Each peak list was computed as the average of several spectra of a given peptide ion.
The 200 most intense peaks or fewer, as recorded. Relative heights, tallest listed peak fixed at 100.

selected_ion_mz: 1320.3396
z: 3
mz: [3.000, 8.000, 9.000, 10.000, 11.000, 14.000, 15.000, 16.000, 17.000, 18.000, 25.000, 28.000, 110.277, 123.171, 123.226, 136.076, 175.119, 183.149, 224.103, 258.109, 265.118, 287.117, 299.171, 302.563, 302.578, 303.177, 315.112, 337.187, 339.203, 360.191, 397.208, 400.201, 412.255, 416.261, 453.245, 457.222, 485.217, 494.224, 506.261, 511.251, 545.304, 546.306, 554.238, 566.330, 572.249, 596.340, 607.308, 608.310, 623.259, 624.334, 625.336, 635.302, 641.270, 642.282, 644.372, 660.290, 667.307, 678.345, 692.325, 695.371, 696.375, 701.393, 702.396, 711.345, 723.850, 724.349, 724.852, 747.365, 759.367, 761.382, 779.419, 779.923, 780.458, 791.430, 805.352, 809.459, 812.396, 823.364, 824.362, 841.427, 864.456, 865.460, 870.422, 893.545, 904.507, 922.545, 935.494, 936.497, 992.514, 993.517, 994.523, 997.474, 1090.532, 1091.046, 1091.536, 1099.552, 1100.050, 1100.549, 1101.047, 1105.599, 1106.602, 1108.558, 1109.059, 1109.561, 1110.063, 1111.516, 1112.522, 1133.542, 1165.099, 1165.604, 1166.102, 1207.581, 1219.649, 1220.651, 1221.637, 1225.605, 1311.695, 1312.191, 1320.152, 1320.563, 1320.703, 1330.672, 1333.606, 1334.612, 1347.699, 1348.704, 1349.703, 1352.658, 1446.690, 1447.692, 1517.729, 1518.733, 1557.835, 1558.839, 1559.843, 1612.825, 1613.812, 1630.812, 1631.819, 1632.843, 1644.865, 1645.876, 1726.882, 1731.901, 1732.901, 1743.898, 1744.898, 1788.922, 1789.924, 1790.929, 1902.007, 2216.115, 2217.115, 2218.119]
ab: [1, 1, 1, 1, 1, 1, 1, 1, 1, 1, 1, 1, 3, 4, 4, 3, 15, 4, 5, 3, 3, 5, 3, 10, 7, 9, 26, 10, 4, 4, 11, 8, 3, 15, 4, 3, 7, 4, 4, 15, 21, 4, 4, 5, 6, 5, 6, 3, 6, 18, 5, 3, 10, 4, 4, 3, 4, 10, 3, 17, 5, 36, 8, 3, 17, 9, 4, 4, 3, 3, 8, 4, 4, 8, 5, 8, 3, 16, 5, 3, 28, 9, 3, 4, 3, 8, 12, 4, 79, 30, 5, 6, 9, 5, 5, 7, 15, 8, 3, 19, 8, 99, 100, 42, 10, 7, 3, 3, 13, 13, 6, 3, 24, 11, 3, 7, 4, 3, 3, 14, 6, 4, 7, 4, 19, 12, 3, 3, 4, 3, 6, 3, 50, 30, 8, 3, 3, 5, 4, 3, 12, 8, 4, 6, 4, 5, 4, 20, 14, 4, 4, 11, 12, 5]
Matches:
1. YTLQEGMPGLENLALIPGC(cam)IGSSPIQNIGAYGVELQR | 99%
Modifications: carbamidomethylation on C19
Chemical formula: C174H280N46O55S2
Intensity explained: 79%
Cleavages seen: 28 of 36
Ions assigned:
imm Y: 136.076
y1: 175.119
int(QE): 258.109
b2: 265.118
int(NLA): 299.171
y2: 303.177
int(PGC(cam)): 315.112
int(PIQ): 339.203
b3-H2O: 360.191
int(PGLE): 397.208
int(NLAL): 412.255
y3: 416.261
int(PIQN): 453.245
int(PGC(cam)IG): 485.217
b4: 506.261
int(PGLEN): 511.251
y4: 545.304
y4 13C: 546.306
int(PIQNI): 566.330
int(PGC(cam)IGS): 572.249
a5: 607.308
a5 13C: 608.310
int(PGLENL): 624.334
int(PGLENL) 13C: 625.336
b5: 635.302
y5: 644.372
b6: 692.325
y6: 701.393
y6 13C: 702.396
y14^2: 779.419
y14^2 13C: 779.923
b7-H2O: 805.352
b7: 823.364
b7 13C: 824.362
y7: 864.456
y7 13C: 865.460
y8: 935.494
y8 13C: 936.497
y9: 992.514
y9 13C: 993.517
y9 13C2: 994.523
b10: 1090.532
b10 13C: 1091.536
y21-H2O^2: 1099.552
y21-NH3^2: 1100.050
y21-NH3^2 13C: 1100.549
y21-NH3^2 13C2: 1101.047
y10: 1105.599
y10 13C: 1106.602
y21^2: 1108.558
y21^2 13C: 1109.059
y21^2 13C2: 1109.561
y21^2 13C3: 1110.063
y22^2: 1165.099
y22^2 13C: 1165.604
y22^2 13C2: 1166.102
y11: 1219.649
y11 13C: 1220.651
y23^2: 1221.637
y12-NH3: 1330.672
b12: 1333.606
b12 13C: 1334.612
y12: 1347.699
y12 13C: 1348.704
y12 13C2: 1349.703
b13: 1446.690
b13 13C: 1447.692
b14: 1517.729
b14 13C: 1518.733
y14: 1557.835
y14 13C: 1558.839
y14 13C2: 1559.843
b15: 1630.812
b15 13C: 1631.819
b15 13C2: 1632.843
y15: 1644.865
y15 13C: 1645.876
b16-NH3: 1726.882
y16: 1731.901
y16 13C: 1732.901
b16: 1743.898
b16 13C: 1744.898
y17: 1788.922
y17 13C: 1789.924
y17 13C2: 1790.929
y18: 1902.007
y21: 2216.115
y21 13C: 2217.115
y21 13C2: 2218.119

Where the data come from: Origin (species): Escherichia coli. Peptide fragmentation: HCD.